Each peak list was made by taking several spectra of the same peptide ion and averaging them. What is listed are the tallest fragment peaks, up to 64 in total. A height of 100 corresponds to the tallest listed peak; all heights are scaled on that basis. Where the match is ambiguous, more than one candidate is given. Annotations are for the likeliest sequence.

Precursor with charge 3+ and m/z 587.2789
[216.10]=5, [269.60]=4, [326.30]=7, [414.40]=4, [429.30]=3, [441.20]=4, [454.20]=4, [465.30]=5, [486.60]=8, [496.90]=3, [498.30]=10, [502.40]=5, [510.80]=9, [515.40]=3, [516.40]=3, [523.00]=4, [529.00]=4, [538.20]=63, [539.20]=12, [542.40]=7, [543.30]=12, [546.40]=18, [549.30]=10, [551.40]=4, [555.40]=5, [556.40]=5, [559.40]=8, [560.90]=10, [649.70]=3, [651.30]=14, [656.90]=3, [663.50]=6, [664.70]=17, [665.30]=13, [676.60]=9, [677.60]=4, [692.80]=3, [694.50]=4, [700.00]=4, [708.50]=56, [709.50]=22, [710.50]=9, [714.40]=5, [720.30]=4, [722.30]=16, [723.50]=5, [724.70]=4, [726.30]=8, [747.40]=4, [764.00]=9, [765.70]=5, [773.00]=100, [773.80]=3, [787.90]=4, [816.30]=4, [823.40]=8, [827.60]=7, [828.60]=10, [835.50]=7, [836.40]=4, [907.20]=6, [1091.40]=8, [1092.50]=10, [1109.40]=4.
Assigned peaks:
y3: 441.20
y4: 538.20
y5: 651.30
y6: 722.30
y7: 835.50
y8²⁺: 498.30
y10²⁺: 664.70
y11²⁺: 708.50
y12²⁺: 773.00
y13²⁺: 823.40
y13³⁺: 549.30
b2: 216.10
b9: 1109.40
b9²⁺: 555.40
y12-H2O²⁺: 764.00
b8-H2O²⁺: 510.80
b9-H2O: 1091.40
b9-H2O²⁺: 546.40
y4+i: 539.20
y7+i: 836.40
Best match: NTESWFC(cam)LALPHER, very strong, 99%
Matched intensity: 59% | Cleavages seen: 10 of 13 | Species: Escherichia coli | Order taken from the database: W5-F6, H12-R14

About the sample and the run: This sample is of Escherichia coli origin. The experiment used CID for fragmentation. Fragment masses are of low resolution, good to about 0.5 m/z.